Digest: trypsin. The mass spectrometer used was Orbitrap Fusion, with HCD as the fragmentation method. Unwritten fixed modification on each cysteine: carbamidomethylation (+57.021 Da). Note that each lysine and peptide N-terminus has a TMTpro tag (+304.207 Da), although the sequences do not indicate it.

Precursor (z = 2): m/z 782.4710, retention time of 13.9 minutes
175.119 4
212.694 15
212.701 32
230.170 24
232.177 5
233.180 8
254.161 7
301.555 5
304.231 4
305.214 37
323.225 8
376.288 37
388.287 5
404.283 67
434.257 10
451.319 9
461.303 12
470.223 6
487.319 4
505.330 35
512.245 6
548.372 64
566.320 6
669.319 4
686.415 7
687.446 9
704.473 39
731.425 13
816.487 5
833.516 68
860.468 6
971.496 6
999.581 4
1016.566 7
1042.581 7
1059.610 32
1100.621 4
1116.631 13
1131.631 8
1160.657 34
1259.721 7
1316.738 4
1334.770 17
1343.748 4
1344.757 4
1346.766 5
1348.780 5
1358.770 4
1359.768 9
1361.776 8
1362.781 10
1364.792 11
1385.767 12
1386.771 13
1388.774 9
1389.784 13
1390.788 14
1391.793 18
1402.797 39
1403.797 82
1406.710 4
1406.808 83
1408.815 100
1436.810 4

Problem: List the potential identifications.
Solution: VTPEERPK (confident, 99%)

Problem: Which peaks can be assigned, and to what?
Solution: y4 = 833.516 | b1 = 404.283 | y2 = 548.372 | y3 = 704.473 | a1 = 376.288 | intact tag = 305.214 | b2 = 505.330 | y7 = 1160.657 | y6 = 1059.610 | b4 = 731.425 | y1 = 451.319 | y3-17 = 687.446 | y6-17 = 1042.581 | b6 = 1016.566 | b5 = 860.468 | PEER internal = 512.245 | y4-17 = 816.487 | b2-18 = 487.319

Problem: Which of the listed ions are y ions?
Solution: y1, y2, y3, y4, y6 and y7.

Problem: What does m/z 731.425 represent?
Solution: m/z 731.425 = b4; the first 4 residues (VTPE), charge 1+.

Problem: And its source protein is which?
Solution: Glucose-6-phosphate 1-dehydrogenase (G6pdx, P05370), residues 90 to 97.

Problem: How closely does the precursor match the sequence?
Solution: The calculated m/z is 782.4711, so the error is -0.2 ppm.